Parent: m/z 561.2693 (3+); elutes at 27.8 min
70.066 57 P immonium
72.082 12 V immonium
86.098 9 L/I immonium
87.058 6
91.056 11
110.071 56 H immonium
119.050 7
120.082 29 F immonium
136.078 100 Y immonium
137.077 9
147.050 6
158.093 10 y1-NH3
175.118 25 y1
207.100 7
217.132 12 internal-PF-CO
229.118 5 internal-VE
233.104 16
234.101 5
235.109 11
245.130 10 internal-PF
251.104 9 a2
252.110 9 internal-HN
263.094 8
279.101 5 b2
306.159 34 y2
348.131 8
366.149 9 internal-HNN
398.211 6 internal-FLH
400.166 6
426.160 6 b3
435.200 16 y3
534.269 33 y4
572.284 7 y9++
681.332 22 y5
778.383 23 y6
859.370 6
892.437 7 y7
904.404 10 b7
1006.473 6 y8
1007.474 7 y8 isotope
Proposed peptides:
- YDFLHNNPFVEMR | 90%
Calculated mass: 1680.7719 Da
Share of listed intensity explained: 83%
Bond coverage: 11 of 12
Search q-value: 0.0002
Protein: Uncharacterized protein LOC409179 (409179, A0A7M7R3E7)
Position in protein: 315-327
Protein's organism: Apis mellifera
Cleavage: one end was not made by the enzyme

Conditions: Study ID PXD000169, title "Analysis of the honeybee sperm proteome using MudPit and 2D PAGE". Origin (species): Apis mellifera. Sample conditions: material: sperm; time: adult male, 2-3 weeks after emergence; method: MudPIT, strong cation exchange then C18, Agilent QTOF. The peptides come from proteins digested with trypsin.